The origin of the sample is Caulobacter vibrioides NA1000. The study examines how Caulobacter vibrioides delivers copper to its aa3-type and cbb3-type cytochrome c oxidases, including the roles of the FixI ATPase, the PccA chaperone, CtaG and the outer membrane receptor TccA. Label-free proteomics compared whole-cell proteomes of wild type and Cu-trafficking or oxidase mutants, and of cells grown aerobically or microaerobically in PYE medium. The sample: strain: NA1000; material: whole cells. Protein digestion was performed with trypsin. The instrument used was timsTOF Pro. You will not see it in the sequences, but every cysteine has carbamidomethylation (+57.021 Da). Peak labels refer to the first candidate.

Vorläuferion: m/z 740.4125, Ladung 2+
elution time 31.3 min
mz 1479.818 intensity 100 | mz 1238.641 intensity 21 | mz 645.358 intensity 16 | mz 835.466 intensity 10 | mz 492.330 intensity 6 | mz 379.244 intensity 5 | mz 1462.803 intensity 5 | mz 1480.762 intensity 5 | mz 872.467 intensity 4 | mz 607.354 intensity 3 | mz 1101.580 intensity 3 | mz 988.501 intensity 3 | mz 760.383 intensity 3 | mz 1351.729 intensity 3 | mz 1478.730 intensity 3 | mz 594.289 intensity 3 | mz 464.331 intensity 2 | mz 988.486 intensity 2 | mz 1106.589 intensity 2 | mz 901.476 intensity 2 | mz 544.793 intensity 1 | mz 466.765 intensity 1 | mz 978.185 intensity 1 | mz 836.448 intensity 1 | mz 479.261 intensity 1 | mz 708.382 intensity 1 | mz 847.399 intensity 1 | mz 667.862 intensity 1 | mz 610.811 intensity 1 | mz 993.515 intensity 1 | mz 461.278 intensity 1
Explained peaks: 461.28: y4, 645.36: y6, 760.38: y7, 988.50: y9, 1101.58: y10, 1238.64: y11, 1351.73: y12, 379.24: b3, 492.33: b4, 607.35: b5, 835.47: b7, 466.77: b8++, 1106.59: b10, 610.81: y11-H2O++, 667.86: y12-NH3++, 544.79: b10-H2O++, 1479.82: parent, 479.26: internal IHID
Sequence: KIHIDIDPSSINK
Conf.: very strong
Modifications: none
Calculated monoisotopic mass: 1478.8093 Da
Intensity explained: 86%
From protein: Acetolactate synthase (CCNA_02185, A0A0H3CA17)
Protein positions: 317-329
Measured neutral mass: 1478.810 Da